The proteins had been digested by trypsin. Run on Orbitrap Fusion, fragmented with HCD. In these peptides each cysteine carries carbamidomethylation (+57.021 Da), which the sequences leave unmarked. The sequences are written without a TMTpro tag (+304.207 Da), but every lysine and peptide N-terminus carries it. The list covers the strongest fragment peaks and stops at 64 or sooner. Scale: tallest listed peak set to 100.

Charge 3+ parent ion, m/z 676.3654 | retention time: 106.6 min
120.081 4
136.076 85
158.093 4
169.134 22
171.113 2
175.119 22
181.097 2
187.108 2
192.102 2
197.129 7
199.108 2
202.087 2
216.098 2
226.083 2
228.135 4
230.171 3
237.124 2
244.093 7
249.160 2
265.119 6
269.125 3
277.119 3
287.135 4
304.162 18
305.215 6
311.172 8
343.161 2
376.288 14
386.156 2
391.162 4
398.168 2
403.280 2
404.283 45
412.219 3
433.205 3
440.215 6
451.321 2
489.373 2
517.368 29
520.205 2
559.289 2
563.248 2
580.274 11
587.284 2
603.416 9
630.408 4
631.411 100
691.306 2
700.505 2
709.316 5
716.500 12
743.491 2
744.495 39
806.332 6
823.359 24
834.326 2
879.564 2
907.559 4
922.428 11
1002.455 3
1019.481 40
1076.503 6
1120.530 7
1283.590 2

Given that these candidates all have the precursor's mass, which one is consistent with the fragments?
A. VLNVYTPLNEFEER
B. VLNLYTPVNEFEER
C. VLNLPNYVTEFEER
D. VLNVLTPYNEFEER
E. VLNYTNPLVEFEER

Choose B, VLNLYTPVNEFEER. Matched b and y ions per candidate: 9 for A, 15 for B, 10 for C, 9 for D and 8 for E.

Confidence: firm
Peak identities:
175.119: y1
304.162: y2
433.205: y3
580.274: y4
709.316: y5
823.359: y6
922.428: y7
1019.481: y8
1120.530: y9
1283.590: y10
404.283: b1
517.368: b2
631.411: b3
744.495: b4
907.559: b5
158.093: y1-NH3
287.135: y2-NH3
563.248: y4-NH3
691.306: y5-H2O
806.332: y6-NH3
1002.455: y8-NH3
376.288: a1
489.373: a2
603.416: a3
716.500: a4
879.564: a5
169.134: int(PV-CO)
171.113: int(TP-CO)
181.097: int(TP-H2O)
197.129: int(PV)
199.108: int(TP)
216.098: int(NE-CO)
226.083: int(NE-H2O)
228.135: int(LN)
237.124: int(YT-CO)
244.093: int(NE)
265.119: int(YT)
277.119: int(EF)
311.172: int(PVN)
343.161: int(VNE)
391.162: int(NEF)
412.219: int(TPVN)
440.215: int(PVNE)
520.205: int(NEFE)
587.284: int(PVNEF)
120.081: immonium F
136.076: immonium Y
305.215: tag ion